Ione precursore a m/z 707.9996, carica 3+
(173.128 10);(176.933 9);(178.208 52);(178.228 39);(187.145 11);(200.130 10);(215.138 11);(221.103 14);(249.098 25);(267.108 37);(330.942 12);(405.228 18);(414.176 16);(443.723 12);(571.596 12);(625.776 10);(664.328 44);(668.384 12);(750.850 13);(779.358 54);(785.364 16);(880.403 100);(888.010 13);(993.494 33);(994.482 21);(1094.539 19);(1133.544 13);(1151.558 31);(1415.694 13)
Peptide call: EHFEK[GG]WGTLTDC[Carbamidomethyl]VVMR (0.99)
Error: -0.1 ppm | Bonds covered: 10 of 15 | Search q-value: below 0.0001 | Protein match: Heterogeneous nuclear ribonucleoprotein A3 (HNRNPA3, P51991) | Protein positions: 53-68
Fragment matches: internal TL-CO 187.15 | internal TL 215.14 | b2-H2O 249.10 | b2 267.11 | y3 405.23 | b3 414.18 | y5 664.33 | y6 779.36 | b5 785.36 | y7 880.40 | y8 993.49 | y9 1094.54 | y10-H2O 1133.54 | y10 1151.56

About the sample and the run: This one is from Homo sapiens. The sample: strain: HEK293T; material: cells; genotype: mysterin RZ finger mutant (H4509A) overexpression; extract: K-ε-GG ubiquitin remnant peptide enrichment. Proteolysis: trypsin. MS2 spectra: HCD, acquired on Orbitrap Fusion Lumos.